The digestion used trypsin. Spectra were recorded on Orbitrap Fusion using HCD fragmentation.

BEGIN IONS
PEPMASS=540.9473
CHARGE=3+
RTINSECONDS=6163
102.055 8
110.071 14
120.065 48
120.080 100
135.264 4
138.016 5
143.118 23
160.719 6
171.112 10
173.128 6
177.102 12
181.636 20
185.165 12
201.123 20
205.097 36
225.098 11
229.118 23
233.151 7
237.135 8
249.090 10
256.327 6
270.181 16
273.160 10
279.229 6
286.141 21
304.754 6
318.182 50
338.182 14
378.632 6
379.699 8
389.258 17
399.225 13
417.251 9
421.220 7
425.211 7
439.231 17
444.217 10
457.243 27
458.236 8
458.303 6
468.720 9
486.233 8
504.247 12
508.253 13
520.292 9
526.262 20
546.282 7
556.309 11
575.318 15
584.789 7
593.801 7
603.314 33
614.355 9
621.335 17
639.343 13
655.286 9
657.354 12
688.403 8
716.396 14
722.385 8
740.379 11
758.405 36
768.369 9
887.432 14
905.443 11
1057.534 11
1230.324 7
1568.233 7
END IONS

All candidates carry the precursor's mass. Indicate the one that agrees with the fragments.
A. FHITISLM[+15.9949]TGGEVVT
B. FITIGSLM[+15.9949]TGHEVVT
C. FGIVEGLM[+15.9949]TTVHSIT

Option C, FGIVEGLM[+15.9949]TTVHSIT. b and y ions matched: 1 for A, 1 for B and 14 for C.

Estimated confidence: confident, 99%
What each peak is:
102.055  y1-18
110.071  immonium H
120.065  y1
120.080  immonium F
143.118  GI-28 internal
171.112  GI internal
173.128  TV-28 internal
177.102  a2
201.123  TV internal
205.097  b2
225.098  HS internal
229.118  VE internal
233.151  y2
237.135  VH internal
249.090  M[+15.9949]T internal
270.181  GIV internal
286.141  VEG internal
318.182  b3
338.182  TVH internal
379.699  y7^2
389.258  a4
399.225  GIVE internal
417.251  b4
439.231  y4-18
444.217  y8-18^2
457.243  y4
546.282  b5
556.309  y5
575.318  a6
593.801  y11-18^2
603.314  b6
639.343  y6-18
657.354  y6
688.403  a7
716.396  b7
740.379  y7-18
758.405  y7
887.432  y8-18
905.443  y8
1057.534  y10-18